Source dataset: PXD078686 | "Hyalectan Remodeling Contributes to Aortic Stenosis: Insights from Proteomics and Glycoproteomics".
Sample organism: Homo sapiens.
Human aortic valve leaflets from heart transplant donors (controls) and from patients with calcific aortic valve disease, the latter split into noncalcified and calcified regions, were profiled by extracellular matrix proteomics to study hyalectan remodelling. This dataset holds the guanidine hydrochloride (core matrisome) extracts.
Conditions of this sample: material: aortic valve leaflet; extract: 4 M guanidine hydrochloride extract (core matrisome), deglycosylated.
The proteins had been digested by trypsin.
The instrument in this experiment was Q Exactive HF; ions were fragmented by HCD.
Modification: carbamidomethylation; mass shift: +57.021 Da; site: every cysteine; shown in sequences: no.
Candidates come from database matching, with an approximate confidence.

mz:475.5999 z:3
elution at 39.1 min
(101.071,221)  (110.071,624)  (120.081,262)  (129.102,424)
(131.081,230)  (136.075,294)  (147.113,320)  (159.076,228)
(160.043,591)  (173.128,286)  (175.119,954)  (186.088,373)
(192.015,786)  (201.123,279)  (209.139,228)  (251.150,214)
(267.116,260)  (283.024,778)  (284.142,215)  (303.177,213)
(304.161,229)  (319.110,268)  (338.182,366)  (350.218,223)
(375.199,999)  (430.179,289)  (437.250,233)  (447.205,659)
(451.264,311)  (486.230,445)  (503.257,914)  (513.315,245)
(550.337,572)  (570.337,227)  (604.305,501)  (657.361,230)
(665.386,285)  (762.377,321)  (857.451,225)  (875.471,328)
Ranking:
1. LSLHVLSATQAER, 99%
Modified residues: none | Monoisotopic mass: 1423.7783 Da | Share of listed intensity explained: 56% | Backbone bonds with an ion: 9 of 12 | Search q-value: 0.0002 | Stretches of unproven order: L1-S2, L3-H4, S7-A8
Annotation: 175.12 is y1 +R; 304.16 is y2 +E; 375.20 is y3 +A; 503.26 is y4 +Q; 604.31 is y5 +T; 762.38 is y7 +SA; 875.47 is y8 +L; 201.12 is b2 +LS; 451.26 is b4 +LH; 550.34 is b5 +V; 486.23 is y4-NH3; 857.45 is y8-H2O; 173.13 is a2; 131.08 is internal-SA-CO; 159.08 is internal-SA; 251.15 is internal-LH; 338.18 is internal-SLH; 350.22 is internal-LHV; 437.25 is internal-SLHV; 101.07 is imm(Q); 110.07 is imm(H)